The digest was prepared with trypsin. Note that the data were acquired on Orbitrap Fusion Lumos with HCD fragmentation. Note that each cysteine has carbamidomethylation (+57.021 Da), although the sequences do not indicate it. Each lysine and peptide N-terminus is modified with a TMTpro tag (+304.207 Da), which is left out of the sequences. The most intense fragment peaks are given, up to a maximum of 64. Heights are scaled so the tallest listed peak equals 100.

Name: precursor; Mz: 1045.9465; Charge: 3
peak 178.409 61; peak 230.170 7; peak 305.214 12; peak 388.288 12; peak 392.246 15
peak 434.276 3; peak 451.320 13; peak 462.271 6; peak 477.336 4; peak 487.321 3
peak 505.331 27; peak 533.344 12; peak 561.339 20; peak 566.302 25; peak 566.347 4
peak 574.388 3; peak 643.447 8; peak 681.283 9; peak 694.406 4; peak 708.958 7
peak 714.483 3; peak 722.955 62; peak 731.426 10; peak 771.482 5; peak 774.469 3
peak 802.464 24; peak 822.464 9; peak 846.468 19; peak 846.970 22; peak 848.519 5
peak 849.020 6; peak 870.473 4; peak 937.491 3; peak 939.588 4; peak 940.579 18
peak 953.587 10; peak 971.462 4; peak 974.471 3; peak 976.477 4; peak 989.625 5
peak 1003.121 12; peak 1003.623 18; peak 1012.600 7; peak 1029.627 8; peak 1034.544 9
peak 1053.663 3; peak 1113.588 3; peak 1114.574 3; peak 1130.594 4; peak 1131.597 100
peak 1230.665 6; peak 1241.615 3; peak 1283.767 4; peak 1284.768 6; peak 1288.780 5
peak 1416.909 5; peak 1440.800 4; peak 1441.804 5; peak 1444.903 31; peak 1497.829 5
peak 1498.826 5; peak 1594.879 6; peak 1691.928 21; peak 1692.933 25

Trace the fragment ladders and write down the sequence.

The 3+ precursor at m/z 1045.9465 corresponds to a neutral mass of 3134.818 Da.

y series, reading in from the C-terminus, initial value water plus a proton (19.018):
y1 451.320: +432.302 = K(+304.21)
y2 566.347: +115.027 = D
y3 694.406: +128.059 = Q
y4 822.464: +128.058 = Q
y5 937.491: +115.027 = D
y6 1034.544: +97.053 = P
y7 1131.597: +97.053 = P
y8 1230.665: +99.068 = V
y10 1440.800: +210.135 = maybe L/I + P; order not shown
y11 1497.829: +57.029 = G
y12 1594.879: +97.050 = P
y13 1691.928: +97.049 = P
Subtracting the last y ion from MH+: 1443.90 = an unread stretch

For the b series, read from the N-terminus and start from a proton (1.007):
b1 392.246: +391.239 = S with the terminal +304.21
b2 505.331: +113.085 = L/I
b4 731.426: +226.095 = maybe E + P; order not shown
b5 802.464: +71.038 = A
b7 1012.600: +210.136 = maybe L/I + P; order not shown
b8 1444.903: +432.303 = K(+304.21)

Sequence with mass gaps: SL(226.095 Da)A(210.136 Da)KPPG(210.135 Da)VPPDQQDK. Read L as L or I.

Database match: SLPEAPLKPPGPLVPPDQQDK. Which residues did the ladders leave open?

PE accounts for the 226.095 gap (calc. 226.095).
PL accounts for the 210.136 gap (calc. 210.137).
PL accounts for the 210.135 gap (calc. 210.137).
Its calculated mass is 3134.816 Da, and the precursor gives 3134.818.

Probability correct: 0.99
Peaks accounted for:
whole tag: 305.214
b1: 392.246
y1: 451.320
int PPGPL: 462.271
a2: 477.336
b2-H2O: 487.321
b2: 505.331
int PPGPLV: 561.339
y7++: 566.302
y2: 566.347
a3: 574.388
int PLK: 643.447
int PPDQQD: 681.283
y3: 694.406
int APLK: 714.483
b8++: 722.955
b4: 731.426
b9++: 771.482
a5: 774.469
b5: 802.464
y4: 822.464
y13++: 846.468
y13++ isotope: 846.970
b11++: 848.519
b11++ isotope: 849.020
y5: 937.491
int PEAPLK: 940.579
b13++: 953.587
b14++: 1003.121
b14++ isotope: 1003.623
b7: 1012.600
y6: 1034.544
y7-H2O: 1113.588
y7-NH3: 1114.574
y7: 1131.597
y8: 1230.665
a8: 1416.909
y10: 1440.800
y10 isotope: 1441.804
b8: 1444.903
y11: 1497.829
y11 isotope: 1498.826
y12: 1594.879
y13: 1691.928
y13 isotope: 1692.933